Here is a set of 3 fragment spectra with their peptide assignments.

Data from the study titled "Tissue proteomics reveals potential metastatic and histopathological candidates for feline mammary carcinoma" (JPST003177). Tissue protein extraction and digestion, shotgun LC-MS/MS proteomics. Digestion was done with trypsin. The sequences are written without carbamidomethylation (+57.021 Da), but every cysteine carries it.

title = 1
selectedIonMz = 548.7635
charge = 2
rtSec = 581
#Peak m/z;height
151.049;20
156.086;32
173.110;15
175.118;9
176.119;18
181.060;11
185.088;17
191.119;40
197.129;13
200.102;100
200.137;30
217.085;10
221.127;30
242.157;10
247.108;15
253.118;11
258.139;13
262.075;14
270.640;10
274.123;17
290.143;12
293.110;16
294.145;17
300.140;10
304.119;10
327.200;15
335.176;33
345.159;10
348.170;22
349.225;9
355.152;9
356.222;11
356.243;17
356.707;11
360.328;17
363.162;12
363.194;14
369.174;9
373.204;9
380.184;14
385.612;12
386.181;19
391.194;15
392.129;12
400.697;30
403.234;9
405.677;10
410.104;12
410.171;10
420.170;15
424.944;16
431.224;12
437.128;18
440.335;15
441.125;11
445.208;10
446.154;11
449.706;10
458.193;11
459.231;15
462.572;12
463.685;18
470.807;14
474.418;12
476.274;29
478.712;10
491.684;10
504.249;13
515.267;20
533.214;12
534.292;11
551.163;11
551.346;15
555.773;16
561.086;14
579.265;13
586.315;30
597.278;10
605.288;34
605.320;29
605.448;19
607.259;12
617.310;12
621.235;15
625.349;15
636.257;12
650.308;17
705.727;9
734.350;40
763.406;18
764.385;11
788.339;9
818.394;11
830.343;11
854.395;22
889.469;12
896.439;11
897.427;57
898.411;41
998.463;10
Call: AQYEEITSR
Match probability: 99%
PTMs: none
Molecular formula: C46H73N13O18
Intensity explained: 21%
Bonds covered: 6 of 8
What each peak is: [(175.118, "y1"), (200.102, "b2"), (335.176, "a3"), (345.159, "b3-H2O"), (363.162, "b3"), (363.194, "y3"), (476.274, "y4"), (504.249, "y8-H2O++"), (605.320, "y5"), (621.235, "b5"), (734.350, "y6"), (897.427, "y7")]

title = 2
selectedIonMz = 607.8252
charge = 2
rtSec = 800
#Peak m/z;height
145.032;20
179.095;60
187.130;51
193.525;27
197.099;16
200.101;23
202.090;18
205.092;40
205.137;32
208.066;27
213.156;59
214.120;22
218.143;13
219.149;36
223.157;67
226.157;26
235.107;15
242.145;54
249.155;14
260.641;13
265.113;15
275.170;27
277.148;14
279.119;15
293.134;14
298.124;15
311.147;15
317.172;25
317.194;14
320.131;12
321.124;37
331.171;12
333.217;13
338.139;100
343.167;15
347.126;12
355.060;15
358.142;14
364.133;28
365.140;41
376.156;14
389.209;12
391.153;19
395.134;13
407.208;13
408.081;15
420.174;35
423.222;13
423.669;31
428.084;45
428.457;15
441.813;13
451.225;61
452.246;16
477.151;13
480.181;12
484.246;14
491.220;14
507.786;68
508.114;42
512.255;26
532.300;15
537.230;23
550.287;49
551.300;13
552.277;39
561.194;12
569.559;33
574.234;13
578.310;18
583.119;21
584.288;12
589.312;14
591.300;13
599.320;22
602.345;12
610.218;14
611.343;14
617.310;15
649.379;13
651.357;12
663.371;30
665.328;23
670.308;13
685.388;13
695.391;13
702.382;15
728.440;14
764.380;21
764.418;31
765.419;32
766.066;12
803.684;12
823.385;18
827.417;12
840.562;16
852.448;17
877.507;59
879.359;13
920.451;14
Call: [+42.0106]-ASHLVLYNGAK
Match probability: 99%
PTMs: acetylation on the N-terminus
Molecular formula: C55H87N15O16
Intensity explained: 23%
Bonds covered: 9 of 10
What each peak is: [(218.143, "y2"), (275.170, "y3"), (320.131, "b3-H2O"), (338.139, "b3"), (389.209, "y4"), (451.225, "b4"), (507.786, "y9++"), (550.287, "b5"), (551.300, "y10++"), (552.277, "y5"), (599.320, "p-NH3++"), (663.371, "b6"), (764.418, "y7"), (877.507, "y8")]

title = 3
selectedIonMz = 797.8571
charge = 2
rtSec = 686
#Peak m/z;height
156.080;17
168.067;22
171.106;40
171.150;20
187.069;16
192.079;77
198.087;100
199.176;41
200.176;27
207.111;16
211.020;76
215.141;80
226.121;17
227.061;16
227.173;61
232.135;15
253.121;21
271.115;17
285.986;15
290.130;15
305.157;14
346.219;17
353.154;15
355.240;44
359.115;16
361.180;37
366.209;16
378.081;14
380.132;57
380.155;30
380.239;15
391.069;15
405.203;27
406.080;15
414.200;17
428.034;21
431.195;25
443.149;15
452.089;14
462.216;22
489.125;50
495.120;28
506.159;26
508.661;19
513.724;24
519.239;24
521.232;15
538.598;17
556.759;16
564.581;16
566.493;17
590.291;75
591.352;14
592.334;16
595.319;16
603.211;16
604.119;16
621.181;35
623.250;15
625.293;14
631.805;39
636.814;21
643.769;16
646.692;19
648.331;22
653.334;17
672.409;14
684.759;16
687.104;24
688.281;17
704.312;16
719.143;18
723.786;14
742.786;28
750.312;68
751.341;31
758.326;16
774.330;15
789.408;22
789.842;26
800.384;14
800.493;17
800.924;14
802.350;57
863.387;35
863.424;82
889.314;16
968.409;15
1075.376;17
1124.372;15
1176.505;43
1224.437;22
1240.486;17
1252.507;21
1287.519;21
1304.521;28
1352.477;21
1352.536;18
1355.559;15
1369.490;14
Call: IIQDDM[+15.9949]LCAGTEGR
Match probability: 90%
PTMs: oxidation on M6
Molecular formula: C63H107N19O25S2
Intensity explained: 14%
Bonds covered: 8 of 13
What each peak is: [(199.176, "a2"), (227.173, "b2"), (232.135, "y2"), (361.180, "y3"), (519.239, "y5"), (590.291, "y6"), (750.312, "y7"), (863.387, "y8"), (1240.486, "y11")]